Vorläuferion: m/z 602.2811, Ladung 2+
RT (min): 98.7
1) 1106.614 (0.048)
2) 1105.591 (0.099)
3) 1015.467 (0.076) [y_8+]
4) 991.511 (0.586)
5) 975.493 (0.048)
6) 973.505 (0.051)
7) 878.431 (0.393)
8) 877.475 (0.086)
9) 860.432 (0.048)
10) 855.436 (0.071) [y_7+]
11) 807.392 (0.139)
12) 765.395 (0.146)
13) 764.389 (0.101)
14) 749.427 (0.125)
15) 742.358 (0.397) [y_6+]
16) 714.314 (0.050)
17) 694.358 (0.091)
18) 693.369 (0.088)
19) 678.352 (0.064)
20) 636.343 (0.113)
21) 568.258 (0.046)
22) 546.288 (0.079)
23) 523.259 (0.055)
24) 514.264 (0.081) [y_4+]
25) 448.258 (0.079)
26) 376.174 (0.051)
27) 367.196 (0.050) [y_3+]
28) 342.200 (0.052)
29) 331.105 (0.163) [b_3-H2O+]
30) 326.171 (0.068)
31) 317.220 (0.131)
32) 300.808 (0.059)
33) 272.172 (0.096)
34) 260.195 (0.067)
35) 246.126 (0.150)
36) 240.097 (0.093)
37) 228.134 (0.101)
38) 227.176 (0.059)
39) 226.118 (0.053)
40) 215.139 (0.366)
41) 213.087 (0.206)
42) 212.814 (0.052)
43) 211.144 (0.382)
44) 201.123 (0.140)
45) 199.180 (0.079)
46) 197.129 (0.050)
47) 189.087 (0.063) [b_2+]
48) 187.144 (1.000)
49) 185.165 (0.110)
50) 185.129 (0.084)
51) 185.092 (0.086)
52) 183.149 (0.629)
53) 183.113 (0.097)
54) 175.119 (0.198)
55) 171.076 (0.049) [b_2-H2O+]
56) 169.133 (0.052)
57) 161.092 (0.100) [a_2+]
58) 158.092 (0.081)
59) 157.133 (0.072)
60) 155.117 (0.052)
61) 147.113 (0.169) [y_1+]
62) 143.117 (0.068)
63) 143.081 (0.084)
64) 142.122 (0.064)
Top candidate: STC[+57.0215]LPMFGYK
Certainty: strong
PTMs: carbamidomethylation on C3; Molecular formula: C54H82N12O15S2; Theoretical neutral mass: 1202.5464 Da; Mass error: +1.0 ppm; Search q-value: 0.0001; Source protein: Integrin beta-3 (Itgb3, Q8R2H2); Order taken from the database: S1-T2, P5-M6, G8-Y9

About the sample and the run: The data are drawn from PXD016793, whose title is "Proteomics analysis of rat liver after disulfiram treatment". Species of origin: Rattus norvegicus. Experimental condition: strain: Sprague-Dawley; material: liver; treatment: disulfiram; dose: 100 mg/kg body weight; medium: standard diet; time: 12 weeks. The digestion used trypsin. Fragmentation was carried out by HCD, with Q Exactive as the instrument.